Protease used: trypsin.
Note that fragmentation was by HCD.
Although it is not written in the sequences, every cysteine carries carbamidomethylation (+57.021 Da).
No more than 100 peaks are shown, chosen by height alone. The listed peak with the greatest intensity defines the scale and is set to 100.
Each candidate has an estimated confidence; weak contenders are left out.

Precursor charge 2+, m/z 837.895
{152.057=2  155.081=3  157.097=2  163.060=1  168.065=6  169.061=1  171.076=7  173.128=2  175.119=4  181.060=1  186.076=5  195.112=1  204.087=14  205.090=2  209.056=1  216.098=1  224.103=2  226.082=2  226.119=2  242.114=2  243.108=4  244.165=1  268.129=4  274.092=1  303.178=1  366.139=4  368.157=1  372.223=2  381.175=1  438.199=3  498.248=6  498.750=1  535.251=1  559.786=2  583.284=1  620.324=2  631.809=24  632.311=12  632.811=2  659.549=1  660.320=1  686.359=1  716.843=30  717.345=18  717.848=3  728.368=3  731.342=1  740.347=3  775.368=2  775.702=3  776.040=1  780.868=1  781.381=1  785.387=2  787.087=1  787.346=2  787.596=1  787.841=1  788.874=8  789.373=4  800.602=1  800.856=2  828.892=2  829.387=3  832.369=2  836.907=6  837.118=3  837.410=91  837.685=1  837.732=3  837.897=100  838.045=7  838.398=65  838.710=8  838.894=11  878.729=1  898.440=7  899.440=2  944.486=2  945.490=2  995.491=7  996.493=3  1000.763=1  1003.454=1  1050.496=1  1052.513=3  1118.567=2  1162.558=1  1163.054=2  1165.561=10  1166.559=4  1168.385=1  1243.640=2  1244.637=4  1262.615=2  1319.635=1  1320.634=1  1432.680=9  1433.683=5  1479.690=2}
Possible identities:
1. NQP[+15.9949]GPP[+15.9949]GPP[+15.9949]GP[+15.9949]P[+15.9949]GAAGAR [75%]
2. other [25%]
Observed mass: 1673.775 Da
What each peak is:
mz,ion
837.897,precursor^2+
838.398,precursor^2+ iso1
716.843,y16^2+
631.809,y14^2+
717.345,y16^2+ iso1
632.311,y14^2+ iso1
838.894,precursor^2+ iso2
1165.561,y13
1432.680,y16
898.440,y10
995.491,y11
171.076,int. P[+15.9949]G
498.248,y11^2+
1433.683,y16 iso1
243.108,b2
268.129,int. P[+15.9949]GP
175.119,y1
1166.559,y13 iso1
1052.513,y12
155.081,int. GP
829.387,precursor-NH3^2+
728.368,y8
438.199,int. P[+15.9949]GPP[+15.9949]G
717.848,y16^2+ iso2
996.493,y11 iso1
632.811,y14^2+ iso2
1262.615,y14
828.892,precursor-H2O^2+
226.082,b2-NH3
785.387,y9
899.440,y10 iso1
242.114,int. QP[+15.9949]
583.284,y13^2+
303.178,y3
535.251,int. P[+15.9949]GPP[+15.9949]GP
660.320,y15^2+
381.175,int. P[+15.9949]GPP[+15.9949]
498.750,y11^2+ iso1
1319.635,y15
1320.634,y15 iso1
780.868,y17^2+